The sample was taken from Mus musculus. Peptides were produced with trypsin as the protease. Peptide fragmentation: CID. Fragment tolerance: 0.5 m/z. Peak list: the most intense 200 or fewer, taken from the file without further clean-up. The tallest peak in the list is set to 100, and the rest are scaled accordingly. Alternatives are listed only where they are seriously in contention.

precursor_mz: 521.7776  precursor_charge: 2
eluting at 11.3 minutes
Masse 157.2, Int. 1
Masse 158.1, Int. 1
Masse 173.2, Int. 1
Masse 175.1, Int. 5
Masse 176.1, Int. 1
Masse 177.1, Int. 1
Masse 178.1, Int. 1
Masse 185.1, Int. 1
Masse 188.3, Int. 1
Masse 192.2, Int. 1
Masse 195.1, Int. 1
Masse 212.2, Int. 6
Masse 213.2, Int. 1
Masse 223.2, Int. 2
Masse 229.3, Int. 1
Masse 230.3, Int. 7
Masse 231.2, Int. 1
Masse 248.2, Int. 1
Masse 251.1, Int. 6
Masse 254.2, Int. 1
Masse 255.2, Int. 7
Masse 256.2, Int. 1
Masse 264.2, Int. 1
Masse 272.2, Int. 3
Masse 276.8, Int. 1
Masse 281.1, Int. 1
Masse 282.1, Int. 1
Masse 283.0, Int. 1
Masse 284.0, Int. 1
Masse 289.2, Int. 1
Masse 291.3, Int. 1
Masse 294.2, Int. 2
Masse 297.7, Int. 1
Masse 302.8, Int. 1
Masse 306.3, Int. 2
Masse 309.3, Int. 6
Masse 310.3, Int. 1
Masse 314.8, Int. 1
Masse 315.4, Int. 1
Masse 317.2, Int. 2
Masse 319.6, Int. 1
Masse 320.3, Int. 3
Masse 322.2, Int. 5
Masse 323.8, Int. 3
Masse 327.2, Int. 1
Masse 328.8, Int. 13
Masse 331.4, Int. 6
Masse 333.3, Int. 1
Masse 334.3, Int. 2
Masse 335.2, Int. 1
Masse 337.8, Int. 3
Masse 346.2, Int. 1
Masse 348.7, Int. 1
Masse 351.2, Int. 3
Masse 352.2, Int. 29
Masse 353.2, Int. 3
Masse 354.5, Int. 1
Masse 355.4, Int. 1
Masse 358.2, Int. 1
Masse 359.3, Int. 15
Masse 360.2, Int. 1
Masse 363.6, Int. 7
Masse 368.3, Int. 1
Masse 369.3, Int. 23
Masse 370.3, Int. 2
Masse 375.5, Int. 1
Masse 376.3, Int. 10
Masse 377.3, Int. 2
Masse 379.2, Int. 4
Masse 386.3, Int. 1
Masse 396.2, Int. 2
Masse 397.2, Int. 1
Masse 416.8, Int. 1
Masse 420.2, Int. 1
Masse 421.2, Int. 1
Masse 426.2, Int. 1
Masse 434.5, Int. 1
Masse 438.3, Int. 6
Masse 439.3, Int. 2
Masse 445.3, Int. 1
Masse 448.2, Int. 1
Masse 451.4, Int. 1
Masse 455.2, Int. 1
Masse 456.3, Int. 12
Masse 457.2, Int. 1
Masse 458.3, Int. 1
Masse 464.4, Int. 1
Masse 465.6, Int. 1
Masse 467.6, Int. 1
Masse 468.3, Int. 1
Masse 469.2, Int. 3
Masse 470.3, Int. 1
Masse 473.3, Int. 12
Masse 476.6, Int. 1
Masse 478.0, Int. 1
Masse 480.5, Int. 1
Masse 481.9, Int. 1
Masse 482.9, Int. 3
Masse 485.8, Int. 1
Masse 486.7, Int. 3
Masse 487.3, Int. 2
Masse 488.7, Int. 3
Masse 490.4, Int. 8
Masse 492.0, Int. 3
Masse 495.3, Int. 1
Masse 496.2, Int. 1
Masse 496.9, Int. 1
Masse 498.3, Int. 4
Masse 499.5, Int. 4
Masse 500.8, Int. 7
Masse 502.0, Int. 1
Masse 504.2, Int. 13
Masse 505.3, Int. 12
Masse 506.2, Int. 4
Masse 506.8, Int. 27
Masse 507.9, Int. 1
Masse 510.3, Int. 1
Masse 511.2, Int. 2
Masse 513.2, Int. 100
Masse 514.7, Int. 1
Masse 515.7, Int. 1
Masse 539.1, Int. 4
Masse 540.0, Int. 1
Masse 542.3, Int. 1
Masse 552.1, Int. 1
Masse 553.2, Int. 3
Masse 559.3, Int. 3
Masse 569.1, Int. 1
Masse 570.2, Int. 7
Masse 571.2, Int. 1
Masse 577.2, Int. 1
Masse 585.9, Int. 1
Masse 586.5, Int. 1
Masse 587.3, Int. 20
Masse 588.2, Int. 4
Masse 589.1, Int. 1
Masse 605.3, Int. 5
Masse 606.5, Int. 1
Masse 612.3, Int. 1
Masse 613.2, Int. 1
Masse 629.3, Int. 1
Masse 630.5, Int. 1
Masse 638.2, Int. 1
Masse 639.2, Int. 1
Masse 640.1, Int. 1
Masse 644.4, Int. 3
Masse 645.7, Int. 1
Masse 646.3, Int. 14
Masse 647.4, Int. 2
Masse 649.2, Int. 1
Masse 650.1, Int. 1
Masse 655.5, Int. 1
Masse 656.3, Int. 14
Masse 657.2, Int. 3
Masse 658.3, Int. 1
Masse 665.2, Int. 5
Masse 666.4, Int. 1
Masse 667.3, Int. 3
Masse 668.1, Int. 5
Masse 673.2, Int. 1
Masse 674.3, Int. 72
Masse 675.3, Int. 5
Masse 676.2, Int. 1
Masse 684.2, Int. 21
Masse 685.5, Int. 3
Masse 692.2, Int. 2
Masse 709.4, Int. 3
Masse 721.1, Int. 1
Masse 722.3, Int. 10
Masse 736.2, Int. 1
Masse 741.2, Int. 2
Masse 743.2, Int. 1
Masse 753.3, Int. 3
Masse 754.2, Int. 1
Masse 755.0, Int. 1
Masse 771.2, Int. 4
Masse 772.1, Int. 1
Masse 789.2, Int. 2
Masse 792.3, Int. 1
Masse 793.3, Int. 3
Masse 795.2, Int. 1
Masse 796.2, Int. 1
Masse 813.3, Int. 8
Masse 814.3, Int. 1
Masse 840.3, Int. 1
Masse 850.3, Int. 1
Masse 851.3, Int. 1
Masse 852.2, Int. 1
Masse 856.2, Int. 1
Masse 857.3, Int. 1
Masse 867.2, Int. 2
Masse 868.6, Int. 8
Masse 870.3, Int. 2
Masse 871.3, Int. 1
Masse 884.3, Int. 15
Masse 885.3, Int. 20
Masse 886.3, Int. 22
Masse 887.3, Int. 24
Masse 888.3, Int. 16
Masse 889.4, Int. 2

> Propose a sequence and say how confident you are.
[TMT6plex]-ENNSPPR
Conf.: 0.99

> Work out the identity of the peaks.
[(175.1, "y1"), (255.2, "y2-NH3"), (272.2, "y2"), (331.4, "a1"), (351.2, "y3-H2O"), (352.2, "y3-NH3"), (353.2, "y3-NH3 13C"), (359.3, "b1"), (360.2, "b1 13C"), (369.3, "y3"), (370.3, "y3 13C"), (438.3, "y4-H2O"), (439.3, "y4-H2O 13C"), (456.3, "y4 or b2-NH3"), (473.3, "b2"), (513.2, "precursor-H2O 2+"), (559.3, "a3"), (587.3, "b3"), (588.2, "b3 13C"), (646.3, "a4"), (656.3, "b4-H2O"), (674.3, "b4"), (675.3, "b4 13C"), (684.2, "y6"), (868.6, "b6")]

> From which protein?
Dyslexia-associated protein KIAA0319 homolog (Kiaa0319, Q5SZV5), residues 723 to 729; the same sequence is also encoded elsewhere (other genes: 1).

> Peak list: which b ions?
b1, b2, b3, b4 and b6.

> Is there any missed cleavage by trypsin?
No missed sites.